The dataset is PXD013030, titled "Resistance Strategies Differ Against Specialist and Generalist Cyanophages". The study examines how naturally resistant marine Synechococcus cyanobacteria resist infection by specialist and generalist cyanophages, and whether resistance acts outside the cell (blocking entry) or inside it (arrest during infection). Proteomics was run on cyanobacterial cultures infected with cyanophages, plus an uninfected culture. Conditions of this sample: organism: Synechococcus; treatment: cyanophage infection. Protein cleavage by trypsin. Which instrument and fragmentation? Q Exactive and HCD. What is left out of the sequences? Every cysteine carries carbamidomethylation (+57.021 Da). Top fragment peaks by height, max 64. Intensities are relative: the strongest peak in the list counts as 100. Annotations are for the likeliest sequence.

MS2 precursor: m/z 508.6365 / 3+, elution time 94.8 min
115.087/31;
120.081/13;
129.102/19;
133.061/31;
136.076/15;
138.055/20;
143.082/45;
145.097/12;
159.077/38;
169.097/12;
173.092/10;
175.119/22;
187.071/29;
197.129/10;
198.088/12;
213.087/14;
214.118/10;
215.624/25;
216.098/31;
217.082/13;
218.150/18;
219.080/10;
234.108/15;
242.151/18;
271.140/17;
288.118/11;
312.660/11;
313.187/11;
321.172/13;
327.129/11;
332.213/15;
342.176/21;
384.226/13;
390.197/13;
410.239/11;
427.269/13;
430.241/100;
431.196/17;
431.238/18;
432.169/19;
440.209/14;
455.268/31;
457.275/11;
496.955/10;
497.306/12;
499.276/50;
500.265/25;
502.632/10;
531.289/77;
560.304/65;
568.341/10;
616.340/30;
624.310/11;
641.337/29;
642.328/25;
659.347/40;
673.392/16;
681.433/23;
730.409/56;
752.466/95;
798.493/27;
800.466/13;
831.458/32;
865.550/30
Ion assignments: y1+ = 175.12, y4++ = 215.62, internal GAL = 242.15, internal ALQ = 313.19, y6-H2O++ = 321.17, b7-H2O++ = 332.21, y4+ = 430.24, b10++ = 497.31, p-H2O+++ = 502.63, y5+ = 531.29, y6-H2O+ = 641.34, y6+ = 659.35, b7+ = 681.43, b8+ = 752.47, b9+ = 865.55
Match: KPVVVTGALQTPTGR (90%)
Intensity explained: 34%
Bonds covered: 6 of 14
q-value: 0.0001
Neutral mass: 1522.888 Da